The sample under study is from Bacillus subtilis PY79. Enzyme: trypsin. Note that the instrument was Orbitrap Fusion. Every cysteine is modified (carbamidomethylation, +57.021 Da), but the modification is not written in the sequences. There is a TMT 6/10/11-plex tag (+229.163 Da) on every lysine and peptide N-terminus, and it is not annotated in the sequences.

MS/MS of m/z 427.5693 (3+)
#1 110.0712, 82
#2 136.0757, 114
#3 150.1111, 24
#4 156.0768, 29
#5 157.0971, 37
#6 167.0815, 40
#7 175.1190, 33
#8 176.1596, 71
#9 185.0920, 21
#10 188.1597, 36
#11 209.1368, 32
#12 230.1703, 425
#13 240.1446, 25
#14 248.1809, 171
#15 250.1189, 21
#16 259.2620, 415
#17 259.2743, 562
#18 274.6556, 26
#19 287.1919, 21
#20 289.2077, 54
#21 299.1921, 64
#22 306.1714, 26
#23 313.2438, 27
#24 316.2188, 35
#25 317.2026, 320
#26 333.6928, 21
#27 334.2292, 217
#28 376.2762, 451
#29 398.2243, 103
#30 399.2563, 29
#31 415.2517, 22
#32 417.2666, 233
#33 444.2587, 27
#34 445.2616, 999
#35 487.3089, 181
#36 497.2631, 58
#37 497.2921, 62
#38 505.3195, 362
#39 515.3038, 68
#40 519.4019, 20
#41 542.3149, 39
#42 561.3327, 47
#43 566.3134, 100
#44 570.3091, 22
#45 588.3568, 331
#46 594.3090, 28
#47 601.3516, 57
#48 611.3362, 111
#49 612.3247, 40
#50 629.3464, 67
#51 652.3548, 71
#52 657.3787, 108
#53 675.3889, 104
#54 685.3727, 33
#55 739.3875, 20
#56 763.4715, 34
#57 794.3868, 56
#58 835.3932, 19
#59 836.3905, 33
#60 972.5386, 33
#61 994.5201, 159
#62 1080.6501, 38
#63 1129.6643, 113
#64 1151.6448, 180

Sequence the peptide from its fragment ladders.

Precursor neutral mass is 1279.686 Da (m/z 427.5693, charge state 3+).

y series, read from the C-terminus, beginning at water plus a proton (19.018):
y1 376.2762: +357.2584 = K(+229.16)
y2 505.3195: +129.0433 = E
y3 652.3548: +147.0353 = M(+15.99)
y4 739.3875: +87.0327 = S
Remaining mass between the last y ion and MH+: 541.31 = unidentified residues

b fragments, read from the N-terminus, starting with one proton (1.007):
b1 317.2026: +316.1953 = S with the terminal +229.16
b2 445.2616: +128.0590 = Q
b3 542.3149: +97.0533 = P
b4 629.3464: +87.0315 = S
Delta mass, final b ion to full peptide (MH+ minus water): 633.34 = unidentified residues

The spectrum is assigned to SQPSM[Oxidation]EK, calculated mass 1279.685 Da.

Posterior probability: 99%
Annotation: 445.2616 = b2, 376.2762 = y1, 230.1703 = intact tag, 505.3195 = y2, 588.3568 = y3-CH4SO, 317.2026 = b1, 417.2666 = a2, 487.3089 = y2-H2O, 611.3362 = b4-H2O, 675.3889 = y4-CH4SO, 652.3548 = y3, 629.3464 = b4, 601.3516 = a4, 289.2077 = a1, 612.3247 = b4-NH3, 542.3149 = b3, 739.3875 = y4